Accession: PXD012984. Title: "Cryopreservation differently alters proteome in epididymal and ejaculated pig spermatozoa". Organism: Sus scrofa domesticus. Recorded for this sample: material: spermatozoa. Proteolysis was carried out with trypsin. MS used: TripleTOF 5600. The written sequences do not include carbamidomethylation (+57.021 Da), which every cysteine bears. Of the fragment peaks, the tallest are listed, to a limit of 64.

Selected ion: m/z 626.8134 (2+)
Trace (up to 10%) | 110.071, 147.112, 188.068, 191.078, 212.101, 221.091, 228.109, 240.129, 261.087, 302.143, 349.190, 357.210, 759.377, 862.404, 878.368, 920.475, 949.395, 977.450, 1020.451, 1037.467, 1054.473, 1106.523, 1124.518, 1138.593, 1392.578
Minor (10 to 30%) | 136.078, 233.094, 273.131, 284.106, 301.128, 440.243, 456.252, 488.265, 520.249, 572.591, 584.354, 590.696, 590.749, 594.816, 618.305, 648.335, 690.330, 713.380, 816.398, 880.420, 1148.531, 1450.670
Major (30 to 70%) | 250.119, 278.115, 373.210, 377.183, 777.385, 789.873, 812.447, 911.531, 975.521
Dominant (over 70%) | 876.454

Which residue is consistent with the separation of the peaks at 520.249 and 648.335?
The spacing comes out at 128.086. That corresponds to lysine (K), residue mass 128.095.

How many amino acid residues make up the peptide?
Length: 10 residues.

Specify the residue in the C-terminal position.
It is lysine (K).

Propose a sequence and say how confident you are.
* NYVVEKM[Oxidation]PEK, probability 99%

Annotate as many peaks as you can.
Imm-Y 136.078 | y1 147.112 | a2 250.119 | b2-NH3 261.087 | b2 278.115 | a3 349.190 | y3 373.210 | b3 377.183 | y8++ 488.265 | y4 520.249 | precursor-CH4SO++ 594.816 | precursor-NH3++ 618.305 | y5 648.335 | y6-CH4SO 713.380 | y6-H2O 759.377 | y6 777.385 | y7 876.454 | b7 880.420 | y8 975.521 | b9 1106.523 | y9 1138.593

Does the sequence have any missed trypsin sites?
Yes; the enzyme missed 1, after K6.

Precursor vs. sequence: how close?
That is an error of -3.7 ppm, since the calculated m/z is 626.8157.